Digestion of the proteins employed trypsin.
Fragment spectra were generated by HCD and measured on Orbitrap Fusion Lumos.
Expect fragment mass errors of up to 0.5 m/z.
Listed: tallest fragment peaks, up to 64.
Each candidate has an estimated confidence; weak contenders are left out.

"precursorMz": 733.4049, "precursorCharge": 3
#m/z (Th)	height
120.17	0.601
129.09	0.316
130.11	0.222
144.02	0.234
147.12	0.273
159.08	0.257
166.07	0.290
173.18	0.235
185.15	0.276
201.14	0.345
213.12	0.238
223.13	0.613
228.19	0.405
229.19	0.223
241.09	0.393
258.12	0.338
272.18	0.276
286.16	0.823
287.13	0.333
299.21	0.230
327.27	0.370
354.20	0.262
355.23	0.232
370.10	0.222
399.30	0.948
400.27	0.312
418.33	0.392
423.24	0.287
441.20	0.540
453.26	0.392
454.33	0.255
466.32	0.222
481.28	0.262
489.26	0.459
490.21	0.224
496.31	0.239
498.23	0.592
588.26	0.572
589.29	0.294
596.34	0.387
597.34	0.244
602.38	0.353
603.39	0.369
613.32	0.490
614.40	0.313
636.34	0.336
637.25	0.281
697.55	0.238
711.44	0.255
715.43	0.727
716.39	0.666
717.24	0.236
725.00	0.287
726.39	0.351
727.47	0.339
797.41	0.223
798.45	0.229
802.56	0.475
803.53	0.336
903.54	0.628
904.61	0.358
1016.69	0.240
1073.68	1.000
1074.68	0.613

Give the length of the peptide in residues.
The peptide has 22 residues.

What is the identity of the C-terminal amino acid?
Lysine, written K.

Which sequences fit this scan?
NGNLVDLAQSLGLTSLIAAAEK
Assignment confidence: 99%
Competing matches: none found

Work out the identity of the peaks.
- 147.12: y1+ +K
- 418.33: y4+ +AAE
- 489.26: y5+ +A
- 602.38: y6+ +I
- 715.43: y7+ +L
- 802.56: y8+ +S
- 903.54: y9+ +T
- 1016.69: y10+ +L
- 1073.68: y11+ +G
- 286.16: b3+ +NGN
- 399.30: b4+ +L
- 498.23: b5+ +V
- 613.32: b6+ +D
- 726.39: b7+ +L
- 797.41: b8+ +A
- 129.09: y1-H2O+
- 481.28: b5-NH3+
- 596.34: b6-NH3+
- 144.02: a2+
- 258.12: a3+
- 400.27: b4+ 13C
- 904.61: y9+ 13C
- 1074.68: y11+ 13C

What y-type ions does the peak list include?
y1, y4, y5, y6, y7, y8, y9, y10 and y11.

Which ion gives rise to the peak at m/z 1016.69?
Assignment for m/z 1016.69: y10+, i.e. the last 10 residues (LTSLIAAAEK), charge 1+.

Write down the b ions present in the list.
b3, b4, b5, b6, b7 and b8.

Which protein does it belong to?
FAS1 domain-containing protein (A0A913XT28), residues 36 to 57.